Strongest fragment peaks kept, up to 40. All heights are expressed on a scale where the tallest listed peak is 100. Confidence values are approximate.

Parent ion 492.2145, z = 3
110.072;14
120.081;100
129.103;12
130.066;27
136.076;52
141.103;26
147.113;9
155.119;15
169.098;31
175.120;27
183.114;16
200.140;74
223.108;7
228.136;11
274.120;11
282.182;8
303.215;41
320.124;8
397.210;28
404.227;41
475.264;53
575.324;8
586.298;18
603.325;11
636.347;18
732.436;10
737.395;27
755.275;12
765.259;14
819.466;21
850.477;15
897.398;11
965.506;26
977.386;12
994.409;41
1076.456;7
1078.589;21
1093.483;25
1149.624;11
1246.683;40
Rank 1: DGFVDGWAQAGTAR and an aluminium ion in place of three protons (+23.958 Da), position not fixed by the fragments
Assignment confidence: 0.40
Assignments:
110.072;14 [unassigned]
120.081;100 [imm(F)]
129.103;12 [unassigned]
130.066;27 [unassigned]
136.076;52 [unassigned]
141.103;26 [unassigned]
147.113;9 [unassigned]
155.119;15 [unassigned]
169.098;31 [unassigned]
175.120;27 [y1]
183.114;16 [unassigned]
200.140;74 [unassigned]
223.108;7 [unassigned]
228.136;11 [unassigned]
274.120;11 [unassigned]
282.182;8 [unassigned]
303.215;41 [unassigned]
320.124;8 [b3]
397.210;28 [unassigned]
404.227;41 [y4]
475.264;53 [y5]
575.324;8 [unassigned]
586.298;18 [y6-NH3]
603.325;11 [y6]
636.347;18 [unassigned]
732.436;10 [unassigned]
737.395;27 [unassigned]
755.275;12 [unassigned]
765.259;14 [unassigned]
819.466;21 [unassigned]
850.477;15 [unassigned]
897.398;11 [unassigned]
965.506;26 [unassigned]
977.386;12 [unassigned]
994.409;41 [unassigned]
1076.456;7 [unassigned]
1078.589;21 [unassigned]
1093.483;25 [unassigned]
1149.624;11 [unassigned]
1246.683;40 [unassigned]

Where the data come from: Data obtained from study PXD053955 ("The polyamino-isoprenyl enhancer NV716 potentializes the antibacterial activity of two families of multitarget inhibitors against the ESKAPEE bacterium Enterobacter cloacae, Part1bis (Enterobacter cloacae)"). Derived from Enterobacter cloacae. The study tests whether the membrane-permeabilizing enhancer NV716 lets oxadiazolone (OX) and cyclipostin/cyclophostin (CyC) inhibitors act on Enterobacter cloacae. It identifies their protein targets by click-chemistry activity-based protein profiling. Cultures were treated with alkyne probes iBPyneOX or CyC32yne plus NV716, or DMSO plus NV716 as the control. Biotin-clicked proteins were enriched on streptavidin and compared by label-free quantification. The sample: strain: ATCC 23355; material: cell lysate; extract: streptavidin enrichment of click-labelled proteins. Protease: trypsin. The experiment used Q Exactive Plus as its mass spectrometer. The software merged each recognised isotope cluster into one peak at charge 1.